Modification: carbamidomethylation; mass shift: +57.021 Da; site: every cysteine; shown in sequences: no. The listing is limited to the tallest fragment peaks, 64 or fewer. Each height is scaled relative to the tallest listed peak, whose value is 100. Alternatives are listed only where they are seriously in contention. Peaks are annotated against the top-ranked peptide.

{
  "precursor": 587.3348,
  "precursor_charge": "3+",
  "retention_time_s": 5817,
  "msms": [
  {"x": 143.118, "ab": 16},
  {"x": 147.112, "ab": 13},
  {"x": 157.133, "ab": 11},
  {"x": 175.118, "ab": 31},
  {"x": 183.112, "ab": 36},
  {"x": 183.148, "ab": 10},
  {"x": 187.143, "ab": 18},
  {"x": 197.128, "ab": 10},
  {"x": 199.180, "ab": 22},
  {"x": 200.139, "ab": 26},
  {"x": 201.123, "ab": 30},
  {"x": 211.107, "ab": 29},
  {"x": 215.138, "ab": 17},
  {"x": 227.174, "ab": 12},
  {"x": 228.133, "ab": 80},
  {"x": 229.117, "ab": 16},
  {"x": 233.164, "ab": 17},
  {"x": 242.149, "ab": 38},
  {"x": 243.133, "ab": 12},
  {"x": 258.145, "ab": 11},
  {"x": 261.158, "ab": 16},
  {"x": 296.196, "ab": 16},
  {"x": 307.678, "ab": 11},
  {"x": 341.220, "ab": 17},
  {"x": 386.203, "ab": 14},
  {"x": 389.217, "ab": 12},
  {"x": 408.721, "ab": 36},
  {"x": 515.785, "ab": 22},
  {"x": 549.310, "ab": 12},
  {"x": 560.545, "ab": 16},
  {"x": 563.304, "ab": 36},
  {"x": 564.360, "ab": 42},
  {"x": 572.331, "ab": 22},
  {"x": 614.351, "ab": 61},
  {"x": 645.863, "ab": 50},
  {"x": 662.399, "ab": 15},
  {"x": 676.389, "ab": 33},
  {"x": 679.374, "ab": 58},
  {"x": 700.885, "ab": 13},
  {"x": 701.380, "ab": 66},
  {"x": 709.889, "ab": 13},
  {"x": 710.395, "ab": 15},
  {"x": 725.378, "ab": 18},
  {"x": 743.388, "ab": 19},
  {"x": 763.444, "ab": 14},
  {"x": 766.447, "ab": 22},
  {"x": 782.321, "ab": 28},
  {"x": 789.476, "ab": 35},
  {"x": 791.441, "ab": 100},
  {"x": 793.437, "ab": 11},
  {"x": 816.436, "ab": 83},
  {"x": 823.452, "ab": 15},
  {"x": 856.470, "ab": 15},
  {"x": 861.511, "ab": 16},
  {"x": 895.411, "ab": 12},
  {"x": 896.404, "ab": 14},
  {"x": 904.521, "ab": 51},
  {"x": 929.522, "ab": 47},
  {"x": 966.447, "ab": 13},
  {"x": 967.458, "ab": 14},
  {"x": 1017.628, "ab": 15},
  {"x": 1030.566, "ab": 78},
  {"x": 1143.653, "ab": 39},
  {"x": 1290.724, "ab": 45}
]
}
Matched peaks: 175.118 y1 | 564.360 y4 | 679.374 y5 | 816.436 y6 | 408.721 y6++ | 929.522 y7 | 1030.566 y8 | 515.785 y8++ | 1143.653 y9 | 572.331 y9++ | 1290.724 y10 | 645.863 y10++ | 709.889 y11++ | 766.447 y12++ | 823.452 y13++ | 549.310 y13+++ | 228.133 b2 | 341.220 b3 | 700.885 y11-H2O++ | 701.380 y11-NH3++ | 211.107 b2-NH3 | 200.139 a2 | 187.143 internal LT-CO | 197.128 internal LT-H2O | 199.180 internal LL-CO | 215.138 internal LT | 227.174 internal LL | 233.164 internal FL-CO | 242.149 internal LQ | 261.158 internal FL | 389.217 internal LQF | 710.395 y11++ isotope
Rank 1: LNLQFLTLHDYLLR at M+1
Estimated probability: 90%
Alternative assignments: none close
Formula: C83H131N21O21 | Backbone bonds with an ion: 11 of 13 | From protein: RNA helicase aquarius (AQR, O60306) | Position in protein: 455-468 | Species: Homo sapiens | Order not shown by the fragments: Y11-L13

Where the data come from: The sample originates from Homo sapiens. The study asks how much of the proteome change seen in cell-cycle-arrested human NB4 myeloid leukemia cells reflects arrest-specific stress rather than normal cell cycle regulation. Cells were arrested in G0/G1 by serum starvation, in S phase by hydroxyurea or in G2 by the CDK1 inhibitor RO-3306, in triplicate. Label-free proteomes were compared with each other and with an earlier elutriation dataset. The peptides result from digestion with trypsin. Which fragmentation method? HCD.